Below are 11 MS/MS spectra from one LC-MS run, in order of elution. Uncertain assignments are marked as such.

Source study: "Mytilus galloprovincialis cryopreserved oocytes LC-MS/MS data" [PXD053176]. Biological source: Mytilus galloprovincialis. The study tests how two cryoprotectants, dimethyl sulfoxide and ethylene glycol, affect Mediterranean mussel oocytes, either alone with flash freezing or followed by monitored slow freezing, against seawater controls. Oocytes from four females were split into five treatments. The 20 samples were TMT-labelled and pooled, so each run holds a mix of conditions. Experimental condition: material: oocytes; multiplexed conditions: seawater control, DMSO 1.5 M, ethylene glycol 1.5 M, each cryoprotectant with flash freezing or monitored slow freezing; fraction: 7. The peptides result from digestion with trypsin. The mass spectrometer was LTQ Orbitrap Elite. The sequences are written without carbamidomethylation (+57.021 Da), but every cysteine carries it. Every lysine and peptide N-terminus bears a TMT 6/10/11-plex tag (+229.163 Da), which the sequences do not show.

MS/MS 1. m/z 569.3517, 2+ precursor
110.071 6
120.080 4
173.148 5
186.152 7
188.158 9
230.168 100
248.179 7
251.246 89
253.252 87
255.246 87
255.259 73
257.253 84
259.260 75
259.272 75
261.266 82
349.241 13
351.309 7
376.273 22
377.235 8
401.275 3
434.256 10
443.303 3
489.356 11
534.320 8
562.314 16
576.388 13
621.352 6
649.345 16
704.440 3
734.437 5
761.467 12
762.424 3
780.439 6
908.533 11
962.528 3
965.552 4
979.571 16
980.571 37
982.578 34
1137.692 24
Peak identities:
* 376.273 = y1
* 489.356 = y2
* 576.388 = y3
* 704.440 = y5
* 434.256 = b2
* 562.314 = b4
* 649.345 = b5
* 762.424 = b6
* 534.320 = a4
* 621.352 = a5
* 734.437 = a6
* 1137.692 = precursor
* 120.080 = Imm-F
* 230.168 = tag ion
Top candidate: GFGASIK
Estimated confidence: 0.60
Alternative assignments: FGGASIK, probability 0.30
These differ by one swap of neighbours.

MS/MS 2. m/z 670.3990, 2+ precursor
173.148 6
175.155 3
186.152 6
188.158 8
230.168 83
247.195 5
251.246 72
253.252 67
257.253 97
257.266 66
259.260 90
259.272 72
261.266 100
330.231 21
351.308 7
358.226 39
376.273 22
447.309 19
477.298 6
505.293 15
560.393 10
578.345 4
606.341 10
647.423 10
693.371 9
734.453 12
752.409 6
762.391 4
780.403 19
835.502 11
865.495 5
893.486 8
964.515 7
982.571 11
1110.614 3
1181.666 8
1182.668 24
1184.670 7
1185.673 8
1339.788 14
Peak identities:
* 376.273 = y1
* 447.309 = y2
* 560.393 = y3
* 647.423 = y4
* 734.453 = y5
* 835.502 = y6
* 982.571 = y7
* 358.226 = b1
* 505.293 = b2
* 606.341 = b3
* 693.371 = b4
* 780.403 = b5
* 893.486 = b6
* 964.515 = b7
* 762.391 = b5-H2O
* 330.231 = a1
* 477.298 = a2
* 578.345 = a3
* 752.409 = a5
* 865.495 = a6
* 1339.788 = precursor
* 230.168 = tag ion
Top candidate: QFTSSLAK
Estimated confidence: 0.99
Alternative assignments: none found
Precursor mass error: -5.9 ppm
Protein's organism: Mytilus galloprovincialis
Order not fixed by the main ion series: none

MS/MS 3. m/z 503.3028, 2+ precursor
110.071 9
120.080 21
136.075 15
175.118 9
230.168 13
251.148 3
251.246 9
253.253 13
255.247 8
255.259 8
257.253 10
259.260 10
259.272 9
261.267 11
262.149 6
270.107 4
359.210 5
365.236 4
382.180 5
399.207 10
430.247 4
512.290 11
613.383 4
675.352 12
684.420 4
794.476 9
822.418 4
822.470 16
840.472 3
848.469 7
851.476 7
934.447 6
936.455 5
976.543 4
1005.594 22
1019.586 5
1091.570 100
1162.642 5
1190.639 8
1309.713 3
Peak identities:
* 175.118 = y1
* 613.383 = b4
* 684.420 = b5
* 120.080 = Imm-F
* 230.168 = tag ion
Top candidate: VNIGAFR
Estimated confidence: 0.50
Alternative assignments: VGNLAFR, probability 0.40
More than one sequence is compatible with the scan.

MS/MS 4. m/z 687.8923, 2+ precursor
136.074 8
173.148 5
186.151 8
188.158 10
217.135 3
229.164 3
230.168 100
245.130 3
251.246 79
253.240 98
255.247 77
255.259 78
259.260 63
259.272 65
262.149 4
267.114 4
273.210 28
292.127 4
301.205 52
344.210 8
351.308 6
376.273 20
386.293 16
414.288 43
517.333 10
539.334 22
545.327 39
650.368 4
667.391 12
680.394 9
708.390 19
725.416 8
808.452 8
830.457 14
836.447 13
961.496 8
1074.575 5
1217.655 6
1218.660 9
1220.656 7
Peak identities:
* 376.273 = y1
* 539.334 = y2
* 667.391 = y3
* 830.457 = y4
* 961.496 = y5
* 1074.575 = y6
* 301.205 = b1
* 414.288 = b2
* 545.327 = b3
* 708.390 = b4
* 836.447 = b5
* 650.368 = y3-NH3
* 273.210 = a1
* 386.293 = a2
* 517.333 = a3
* 680.394 = a4
* 808.452 = a5
* 136.074 = Imm-Y
* 230.168 = tag ion
Top candidate: ALMYQYK
Estimated confidence: 0.99
Alternative assignments: none found
Precursor mass error: -6.0 ppm
Protein's organism: Mytilus galloprovincialis
Order not fixed by the main ion series: none

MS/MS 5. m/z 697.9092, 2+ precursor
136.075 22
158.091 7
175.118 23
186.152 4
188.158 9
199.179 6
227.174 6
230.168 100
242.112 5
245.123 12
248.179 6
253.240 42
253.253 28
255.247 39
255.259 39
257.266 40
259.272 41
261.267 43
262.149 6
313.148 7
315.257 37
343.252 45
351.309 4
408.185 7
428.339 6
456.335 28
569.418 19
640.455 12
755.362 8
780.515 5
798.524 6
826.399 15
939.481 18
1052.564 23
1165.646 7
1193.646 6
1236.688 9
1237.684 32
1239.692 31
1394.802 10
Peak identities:
* 175.118 = y1
* 262.149 = y2
* 755.362 = y7
* 826.399 = y8
* 939.481 = y9
* 1052.564 = y10
* 343.252 = b1
* 456.335 = b2
* 569.418 = b3
* 640.455 = b4
* 798.524 = b6
* 158.091 = y1-NH3
* 245.123 = y2-NH3
* 408.185 = y3-NH3
* 780.515 = b6-H2O
* 315.257 = a1
* 428.339 = a2
* 1394.802 = precursor
* 136.075 = Imm-Y
* 230.168 = tag ion
Top candidate: IIIAGTTAYSR
Estimated confidence: 0.99
Alternative assignments: none found
Precursor mass error: -6.7 ppm
Protein's organism: Mytilus galloprovincialis
Order not fixed by the main ion series: G5-T6, T7-Y9

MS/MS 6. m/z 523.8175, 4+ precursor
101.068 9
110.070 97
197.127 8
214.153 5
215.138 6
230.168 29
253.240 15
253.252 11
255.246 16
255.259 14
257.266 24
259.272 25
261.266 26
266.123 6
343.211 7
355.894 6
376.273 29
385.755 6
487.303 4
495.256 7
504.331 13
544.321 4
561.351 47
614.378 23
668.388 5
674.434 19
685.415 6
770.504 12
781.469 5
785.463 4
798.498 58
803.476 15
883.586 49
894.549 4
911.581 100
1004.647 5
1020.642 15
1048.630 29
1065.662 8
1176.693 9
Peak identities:
* 376.273 = y1
* 504.331 = y2
* 561.351 = y3
* 674.434 = y4
* 803.476 = y5
* 614.378 = b3
* 685.415 = b4
* 343.211 = b4++
* 798.498 = b5
* 911.581 = b6
* 1048.630 = b7
* 1176.693 = b8
* 487.303 = y2-NH3
* 544.321 = y3-NH3
* 785.463 = y5-H2O
* 668.388 = b4-NH3
* 781.469 = b5-NH3
* 894.549 = b6-NH3
* 770.504 = a5
* 883.586 = a6
* 1020.642 = a7
* 266.123 = internal HQ
* 110.070 = Imm-H
* 230.168 = tag ion
Top candidate: RIDALLHQIELGQK
Estimated confidence: 0.99
Alternative assignments: none found
Precursor mass error: -7.7 ppm
Protein's organism: Mytilus galloprovincialis
Order not fixed by the main ion series: R1-D3

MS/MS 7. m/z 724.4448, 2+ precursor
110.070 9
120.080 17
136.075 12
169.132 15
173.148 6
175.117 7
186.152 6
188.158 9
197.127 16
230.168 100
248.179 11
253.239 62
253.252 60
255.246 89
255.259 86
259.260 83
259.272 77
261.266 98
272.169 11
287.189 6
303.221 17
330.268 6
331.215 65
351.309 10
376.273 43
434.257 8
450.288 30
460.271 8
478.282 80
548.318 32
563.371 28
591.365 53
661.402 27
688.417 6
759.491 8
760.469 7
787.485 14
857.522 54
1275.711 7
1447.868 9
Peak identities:
* 376.273 = y1
* 548.318 = y3
* 661.402 = y4
* 760.469 = y5
* 857.522 = y6
* 331.215 = b1
* 478.282 = b2
* 591.365 = b3
* 688.417 = b4
* 787.485 = b5
* 460.271 = b2-H2O
* 303.221 = a1
* 450.288 = a2
* 563.371 = a3
* 759.491 = a5
* 120.080 = Imm-F
* 230.168 = tag ion
Top candidate: TFLPVIGDK
Estimated confidence: 0.99
Alternative assignments: none found
Precursor mass error: -7.0 ppm
Order not fixed by the main ion series: G7-D8

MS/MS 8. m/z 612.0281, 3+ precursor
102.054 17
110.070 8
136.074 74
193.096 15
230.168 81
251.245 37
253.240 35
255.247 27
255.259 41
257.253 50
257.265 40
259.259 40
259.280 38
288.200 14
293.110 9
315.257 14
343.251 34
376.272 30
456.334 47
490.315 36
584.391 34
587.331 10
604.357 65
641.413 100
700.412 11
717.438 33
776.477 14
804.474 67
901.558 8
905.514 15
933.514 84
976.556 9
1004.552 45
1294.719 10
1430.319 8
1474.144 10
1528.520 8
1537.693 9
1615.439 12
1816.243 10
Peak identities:
* 376.272 = y1
* 490.315 = y2
* 604.357 = y3
* 717.438 = y4
* 901.558 = y6
* 343.251 = b1
* 456.334 = b2
* 584.391 = b3
* 641.413 = b4
* 804.474 = b5
* 933.514 = b6
* 1004.552 = b7
* 587.331 = y3-NH3
* 700.412 = y4-NH3
* 315.257 = a1
* 776.477 = a5
* 976.556 = a7
* 293.110 = internal YE
* 102.054 = Imm-E
* 136.074 = Imm-Y
* 230.168 = tag ion
Top candidate: LIQGYEAILNNK
Estimated confidence: 0.99
Alternative assignments: none found
Precursor mass error: -7.7 ppm
Protein's organism: Mytilus galloprovincialis
Order not fixed by the main ion series: none

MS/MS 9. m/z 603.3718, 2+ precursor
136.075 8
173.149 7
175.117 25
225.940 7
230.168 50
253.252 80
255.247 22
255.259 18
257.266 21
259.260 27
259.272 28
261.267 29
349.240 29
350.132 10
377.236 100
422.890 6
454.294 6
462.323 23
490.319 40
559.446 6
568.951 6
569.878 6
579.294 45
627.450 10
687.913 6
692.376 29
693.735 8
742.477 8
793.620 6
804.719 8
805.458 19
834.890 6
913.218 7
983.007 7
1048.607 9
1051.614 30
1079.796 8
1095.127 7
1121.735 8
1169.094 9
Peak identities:
* 175.117 = y1
* 627.450 = y5
* 742.477 = y6
* 579.294 = b3
* 692.376 = b4
* 805.458 = b5
* 230.168 = tag ion
Top candidate: SFDLLILR
Estimated confidence: 0.98
Alternative assignments: none found
Precursor mass error: -7.6 ppm
Protein's organism: Mytilus galloprovincialis
Order not fixed by the main ion series: S1-F2

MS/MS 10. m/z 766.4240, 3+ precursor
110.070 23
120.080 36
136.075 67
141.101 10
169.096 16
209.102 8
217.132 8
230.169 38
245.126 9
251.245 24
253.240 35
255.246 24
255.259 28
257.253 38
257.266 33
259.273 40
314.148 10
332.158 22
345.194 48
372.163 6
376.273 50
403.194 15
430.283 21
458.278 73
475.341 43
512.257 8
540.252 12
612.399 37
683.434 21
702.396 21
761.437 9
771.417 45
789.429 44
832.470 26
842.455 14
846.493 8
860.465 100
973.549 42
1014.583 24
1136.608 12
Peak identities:
* 376.273 = y1
* 475.341 = y2
* 612.399 = y3
* 683.434 = y4
* 846.493 = y5
* 1014.583 = y7
* 345.194 = b1
* 458.278 = b2
* 702.396 = b4
* 789.429 = b5
* 860.465 = b6
* 973.549 = b7
* 1136.608 = b8
* 771.417 = b5-H2O
* 842.455 = b6-H2O
* 430.283 = a2
* 761.437 = a5
* 832.470 = a6
* 141.101 = internal PA-CO
* 169.096 = internal PA
* 209.102 = internal AH
* 217.132 = internal PF-CO
* 245.126 = internal PF
* 314.148 = internal PFS-H2O
* 332.158 = internal PFS
* 372.163 = internal YAH
* 403.194 = internal PFSA
* 540.252 = internal PAYAH
* 110.070 = Imm-H
* 120.080 = Imm-F
* 136.075 = Imm-Y
* 230.169 = tag ion
Top candidate: DIPFSAIYFPAYAHVK
Estimated confidence: 0.99
Alternative assignments: none found
Precursor mass error: -7.0 ppm
Protein's organism: Mytilus galloprovincialis
Order not fixed by the main ion series: P3-F4, P10-A11

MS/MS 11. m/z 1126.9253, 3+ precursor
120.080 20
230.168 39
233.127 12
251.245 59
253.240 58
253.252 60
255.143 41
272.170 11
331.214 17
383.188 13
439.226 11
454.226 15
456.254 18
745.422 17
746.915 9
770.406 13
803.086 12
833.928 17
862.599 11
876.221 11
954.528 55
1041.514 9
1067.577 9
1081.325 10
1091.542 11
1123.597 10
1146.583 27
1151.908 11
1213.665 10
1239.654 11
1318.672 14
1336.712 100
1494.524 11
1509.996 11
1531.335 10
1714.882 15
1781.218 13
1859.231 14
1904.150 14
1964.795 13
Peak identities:
* 272.170 = y2
* 456.254 = y4
* 770.406 = y7
* 954.528 = y9
* 1239.654 = y12
* 1336.712 = y13
* 331.214 = b1
* 745.422 = b5
* 255.143 = y2-NH3
* 439.226 = y4-NH3
* 1146.583 = b8-NH3
* 383.188 = internal PGLD
* 454.226 = internal PGLDA
* 120.080 = Imm-F
* 230.168 = tag ion
Top candidate: TVSIDDRFPYLEYLTPGLDAISNLPSPR
Estimated confidence: 0.90
Alternative assignments: none found
Precursor mass error: -5.0 ppm
Protein's organism: Mytilus galloprovincialis
Order not fixed by the main ion series: V2-D5, D6-T15, G17-D19, A20-I21, S22-L24, P25-S26, P27-R28